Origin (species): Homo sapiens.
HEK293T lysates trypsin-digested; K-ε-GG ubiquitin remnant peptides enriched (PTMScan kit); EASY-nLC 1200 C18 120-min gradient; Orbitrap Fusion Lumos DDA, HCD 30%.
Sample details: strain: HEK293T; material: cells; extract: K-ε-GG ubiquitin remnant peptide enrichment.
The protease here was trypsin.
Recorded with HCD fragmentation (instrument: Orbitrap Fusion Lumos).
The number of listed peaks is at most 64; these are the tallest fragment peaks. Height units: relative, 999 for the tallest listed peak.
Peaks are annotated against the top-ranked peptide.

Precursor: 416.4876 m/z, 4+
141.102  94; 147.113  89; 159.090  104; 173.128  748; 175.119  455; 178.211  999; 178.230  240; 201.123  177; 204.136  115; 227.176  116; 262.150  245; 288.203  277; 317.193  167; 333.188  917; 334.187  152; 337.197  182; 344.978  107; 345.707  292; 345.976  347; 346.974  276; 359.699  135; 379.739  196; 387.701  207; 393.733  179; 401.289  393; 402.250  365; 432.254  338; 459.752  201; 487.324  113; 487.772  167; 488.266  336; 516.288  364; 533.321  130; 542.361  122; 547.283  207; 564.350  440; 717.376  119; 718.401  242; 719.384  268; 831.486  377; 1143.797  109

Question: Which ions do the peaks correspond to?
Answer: y1 at 175.119; y2 at 262.150; y3 at 333.188; y4 at 432.254; y5 at 547.283; b6 at 718.401; b6^2 at 359.699; b7 at 831.486

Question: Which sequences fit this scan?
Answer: {"HGK[+114.0429]APILIATDVASR": "99%"}

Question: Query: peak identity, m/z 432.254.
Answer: The m/z 432.254 peak is y4, meaning the last 4 residues (VASR), charge 1+.

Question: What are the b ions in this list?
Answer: b6 and b7.

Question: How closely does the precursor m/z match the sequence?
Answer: Theoretical m/z = 416.4876, thus error = 0.0 ppm.